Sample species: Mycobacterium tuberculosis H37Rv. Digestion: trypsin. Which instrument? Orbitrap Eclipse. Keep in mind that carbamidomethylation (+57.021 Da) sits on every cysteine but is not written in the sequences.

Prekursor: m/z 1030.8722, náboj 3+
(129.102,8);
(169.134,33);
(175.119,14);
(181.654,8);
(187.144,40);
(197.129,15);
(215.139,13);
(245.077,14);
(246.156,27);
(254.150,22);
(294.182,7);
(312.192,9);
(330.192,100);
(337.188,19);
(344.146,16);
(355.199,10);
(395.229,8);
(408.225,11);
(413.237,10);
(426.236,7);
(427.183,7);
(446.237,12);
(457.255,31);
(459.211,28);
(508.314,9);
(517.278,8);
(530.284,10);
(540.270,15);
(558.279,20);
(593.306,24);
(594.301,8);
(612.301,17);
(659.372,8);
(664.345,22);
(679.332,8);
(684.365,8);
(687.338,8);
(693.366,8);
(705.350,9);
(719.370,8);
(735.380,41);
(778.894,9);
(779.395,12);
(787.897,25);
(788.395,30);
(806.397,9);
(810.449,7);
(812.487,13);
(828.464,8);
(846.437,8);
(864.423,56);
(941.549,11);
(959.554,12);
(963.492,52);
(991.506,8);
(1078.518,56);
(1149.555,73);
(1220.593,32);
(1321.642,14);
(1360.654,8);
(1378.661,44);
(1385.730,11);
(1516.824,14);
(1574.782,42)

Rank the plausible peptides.
TIDEVFTGKPLTTIPVGTAADVEAAFAEAR (near certain, 99%)

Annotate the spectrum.
175.119 y1 | 187.144 a2 | 197.129 b2-H2O | 215.139 b2 | 245.077 DE internal | 246.156 y2 | 254.150 PVG internal | 294.182 PLT-H2O internal | 312.192 PLT internal | 344.146 DEV internal | 355.199 PVGT internal | 413.237 PLTT internal | 426.236 PVGTA internal | 446.237 y4 | 459.211 b4 | 530.284 a5 | 540.270 b5-H2O | 558.279 b5 | 593.306 y5 | 664.345 y6 | 687.338 b6-H2O | 693.366 b13-H2O 2+ | 705.350 b6 | 735.380 y7 | 778.894 y16-H2O 2+ | 779.395 y16-H2O 2+ isotope | 787.897 y16 2+ | 788.395 y16 2+ isotope | 806.397 b7 | 864.423 y8 | 963.492 y9 | 991.506 b9 | 1078.518 y10 | 1149.555 y11 | 1220.593 y12 | 1321.642 y13 | 1360.654 y14-H2O | 1378.661 y14 | 1385.730 b13-H2O | 1516.824 b14 | 1574.782 y16

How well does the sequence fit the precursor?
Against the calculated m/z of 1030.8713, the error is +0.9 ppm.